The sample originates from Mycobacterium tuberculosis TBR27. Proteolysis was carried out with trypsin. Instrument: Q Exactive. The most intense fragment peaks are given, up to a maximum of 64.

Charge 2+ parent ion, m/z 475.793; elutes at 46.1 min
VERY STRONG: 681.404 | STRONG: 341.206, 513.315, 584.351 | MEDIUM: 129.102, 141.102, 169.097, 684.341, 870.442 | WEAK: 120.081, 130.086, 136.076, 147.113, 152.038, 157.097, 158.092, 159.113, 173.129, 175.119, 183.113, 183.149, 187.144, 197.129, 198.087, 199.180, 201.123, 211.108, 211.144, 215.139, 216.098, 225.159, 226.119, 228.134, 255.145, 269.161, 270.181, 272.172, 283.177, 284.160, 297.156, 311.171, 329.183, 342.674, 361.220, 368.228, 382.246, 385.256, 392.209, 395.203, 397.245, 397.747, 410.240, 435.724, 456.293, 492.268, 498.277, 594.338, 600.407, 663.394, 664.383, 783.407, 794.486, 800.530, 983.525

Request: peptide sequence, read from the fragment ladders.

Precursor m/z 475.793 at 2+ works out to 949.571 Da neutral mass.

The y series goes from the C-terminus, and its starting value is water plus a proton (19.018):
y1 175.119: +156.101 = R
y2 272.172: +97.053 = P
y3 385.256: +113.084 = L/I
y4 456.293: +71.037 = A
y5 513.315: +57.022 = G
y6 584.351: +71.036 = A
y7 681.404: +97.053 = P
y8 794.486: +113.082 = L/I
Gap between the last y ion and the whole peptide (MH+): 156.09 = a gap consistent with R, or G + V

Start at 1.007 (a proton) and follow the b series from the N-terminus:
b ion 157.097: +156.090 = a gap consistent with R, or G + V
b ion 270.181: +113.084 = L/I

What the steps support is (156.090 Da)LPAGALPR; they leave the rest open. I and L are not distinguished.

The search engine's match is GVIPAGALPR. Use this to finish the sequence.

GV accounts for the 156.090 gap (calc. 156.090).
The peptide's calculated mass is 949.571 Da.

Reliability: 99%
Fragment assignments:
175.119  y1
272.172  y2
385.256  y3
456.293  y4
513.315  y5
584.351  y6
681.404  y7
341.206  y7^2
794.486  y8
397.747  y8^2
157.097  b2
270.181  b3
158.092  y1-NH3
255.145  y2-NH3
368.228  y3-NH3
664.383  y7-NH3
129.102  a2
141.102  internal PA-CO
169.097  internal PA
183.149  internal IP-CO
211.144  internal IP
226.119  internal PAG
297.156  internal PAGA
410.240  internal PAGAL